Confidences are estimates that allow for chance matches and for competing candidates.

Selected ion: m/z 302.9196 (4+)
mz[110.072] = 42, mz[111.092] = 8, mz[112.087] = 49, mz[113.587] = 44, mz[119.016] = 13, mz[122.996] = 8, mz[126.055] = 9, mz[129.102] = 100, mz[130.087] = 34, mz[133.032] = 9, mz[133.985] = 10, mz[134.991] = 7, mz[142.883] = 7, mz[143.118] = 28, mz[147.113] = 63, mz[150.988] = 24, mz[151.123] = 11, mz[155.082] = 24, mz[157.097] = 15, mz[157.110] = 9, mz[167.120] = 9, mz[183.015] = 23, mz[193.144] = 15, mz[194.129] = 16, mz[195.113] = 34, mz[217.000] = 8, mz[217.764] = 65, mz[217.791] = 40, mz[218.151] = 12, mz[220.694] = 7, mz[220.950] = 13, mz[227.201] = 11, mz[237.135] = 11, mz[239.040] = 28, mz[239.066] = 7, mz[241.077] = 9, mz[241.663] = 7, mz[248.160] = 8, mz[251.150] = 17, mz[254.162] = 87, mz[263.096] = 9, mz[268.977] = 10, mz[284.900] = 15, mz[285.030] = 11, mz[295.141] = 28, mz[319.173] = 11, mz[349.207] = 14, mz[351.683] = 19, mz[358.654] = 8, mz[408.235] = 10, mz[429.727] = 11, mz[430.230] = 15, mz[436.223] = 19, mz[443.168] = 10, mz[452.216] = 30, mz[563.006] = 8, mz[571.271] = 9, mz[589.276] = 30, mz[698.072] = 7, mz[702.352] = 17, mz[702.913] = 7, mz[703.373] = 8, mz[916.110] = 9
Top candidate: RPPGVLHCTTK (prob. 0.99)
Molecular formula: C52H89N17O14S; Explained intensity: 46%; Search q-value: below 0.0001; Organism: Mus musculus; Neutral mass: 1207.649 Da
Peak labels: 147.113 = y1, 248.160 = y2, 349.207 = y3, 452.216 = y4, 589.276 = y5, 295.141 = y5²⁺, 702.352 = y6, 351.683 = y6²⁺, 429.727 = y8²⁺, 319.173 = y9³⁺, 254.162 = b2, 408.235 = b4, 129.102 = y1-H2O, 130.087 = y1-NH3, 237.135 = b2-NH3, 443.168 = internal-HCTT, 110.072 = imm(H), 112.087 = imm(R-NH3)

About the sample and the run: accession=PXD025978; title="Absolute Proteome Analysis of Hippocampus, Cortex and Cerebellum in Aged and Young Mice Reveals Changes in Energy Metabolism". Source organism: Mus musculus. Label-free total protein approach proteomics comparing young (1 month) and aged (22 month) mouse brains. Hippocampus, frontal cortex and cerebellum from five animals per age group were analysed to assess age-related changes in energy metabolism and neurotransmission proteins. Recorded for this sample: strain: C57BL/10J; extract: SDS lysate, MED FASP LysC and trypsin digest. The peptides come from proteins digested with trypsin. Instrument: Q Exactive HF; fragmentation: HCD.